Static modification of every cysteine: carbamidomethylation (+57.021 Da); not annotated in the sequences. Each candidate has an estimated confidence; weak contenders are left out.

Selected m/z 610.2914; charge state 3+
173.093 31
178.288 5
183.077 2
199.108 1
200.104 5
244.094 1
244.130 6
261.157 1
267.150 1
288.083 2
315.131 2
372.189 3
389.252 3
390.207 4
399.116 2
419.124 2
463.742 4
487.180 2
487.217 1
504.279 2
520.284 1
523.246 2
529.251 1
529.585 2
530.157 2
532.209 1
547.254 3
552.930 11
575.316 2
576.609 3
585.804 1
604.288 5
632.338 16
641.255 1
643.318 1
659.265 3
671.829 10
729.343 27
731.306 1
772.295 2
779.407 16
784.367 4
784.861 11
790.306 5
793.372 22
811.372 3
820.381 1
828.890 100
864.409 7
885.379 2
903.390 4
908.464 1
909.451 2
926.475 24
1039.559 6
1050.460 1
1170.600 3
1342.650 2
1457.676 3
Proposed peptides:
#1 TAAQDGDMIFFGADNKK, 99%
Formula: C79H121N21O27S | Monoisotopic mass: 1827.8461 Da | Mass error: +3.4 ppm | Bond coverage: 14 of 16 | Protein's organism: Escherichia coli | Residues the ladder does not order: N15-K17
Fragment annotation:
ion	m/z
b(2)	173.093
int AQ	200.104
int QD	244.094
b(3)	244.130
int DGD	288.083
int AQD	315.131
b(4)	372.189
y(3)	389.252
y(7)^2+	390.207
int DGDM	419.124
y(8)^2+	463.742
b(5)	487.217
y(4)	504.279
y(9)^2+	520.284
y(14)^3+	529.251
y(14)^3+ M+1	529.585
y(15)^3+	552.930
y(5)	575.316
y(16)^3+	576.609
y(10)^2+	585.804
parent-H2O^3+	604.288
y(6)	632.338
b(7)-H2O	641.255
y(11)^2+	643.318
b(7)	659.265
y(12)^2+	671.829
y(13)^2+	729.343
b(8)-H2O	772.295
y(7)	779.407
y(14)-H2O^2+	784.367
y(14)-NH3^2+	784.861
b(8)	790.306
y(14)^2+	793.372
y(15)-NH3^2+	820.381
y(15)^2+	828.890
y(16)^2+	864.409
b(9)-H2O	885.379
b(9)	903.390
y(8)-H2O	908.464
y(8)-NH3	909.451
y(8)	926.475
y(9)	1039.559
b(10)	1050.460
y(10)	1170.600
y(12)	1342.650
y(13)	1457.676

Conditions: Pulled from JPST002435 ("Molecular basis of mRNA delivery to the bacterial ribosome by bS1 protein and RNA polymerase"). Sample: Escherichia coli. Recorded for this sample: fraction: peptide SEC fraction 10. Cleaved with trypsin. Fragment spectra were generated by HCD and measured on Orbitrap Fusion Lumos.